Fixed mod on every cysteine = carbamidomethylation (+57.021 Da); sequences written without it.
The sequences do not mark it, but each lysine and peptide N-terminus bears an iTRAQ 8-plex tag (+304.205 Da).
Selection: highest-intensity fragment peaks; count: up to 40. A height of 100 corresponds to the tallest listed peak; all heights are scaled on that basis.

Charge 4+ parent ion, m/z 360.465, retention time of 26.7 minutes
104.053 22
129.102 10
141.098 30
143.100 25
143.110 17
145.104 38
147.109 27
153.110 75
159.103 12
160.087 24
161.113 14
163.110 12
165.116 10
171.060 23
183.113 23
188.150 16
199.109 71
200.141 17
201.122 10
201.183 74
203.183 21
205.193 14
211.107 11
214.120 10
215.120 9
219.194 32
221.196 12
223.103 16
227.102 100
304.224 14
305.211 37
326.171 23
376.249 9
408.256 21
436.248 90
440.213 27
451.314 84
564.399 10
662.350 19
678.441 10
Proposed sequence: MPEVNIK (99%)
Mods: only the fixed ones | Elemental formula: C50[13C]14H111N15[15N]2O17S | Monoisotopic mass: 1437.8475 Da | Share of listed intensity explained: 31% | From protein: AHNAK nucleoprotein (Ahnak, E9Q616) | Precursor neutral mass: 1437.831 Da | Stretches of unproven order: P2-E3
Peak identities:
- 104.053: imm M
- 305.211: intact tag
- 326.171: int PEV
- 408.256: a1+
- 436.248: b1+
- 440.213: int PEVN
- 451.314: y1+
- 564.399: y2+
- 662.350: b3+
- 678.441: y3+

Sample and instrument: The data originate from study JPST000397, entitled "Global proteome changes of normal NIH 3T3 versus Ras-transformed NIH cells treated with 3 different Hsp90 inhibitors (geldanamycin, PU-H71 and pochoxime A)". Sample: Mus musculus. Sample conditions: material: cultured fibroblast cells; time: 24 h treatment; medium: DMEM with 10% fetal bovine serum; mixed in run: normal NIH-3T3 and Ras-transformed NIH-3T3 cells treated with vehicle (DMSO), geldanamycin, PU-H71 or pochoxime A. The peptides result from digestion with trypsin. Acquisition instrument: TripleTOF 5600.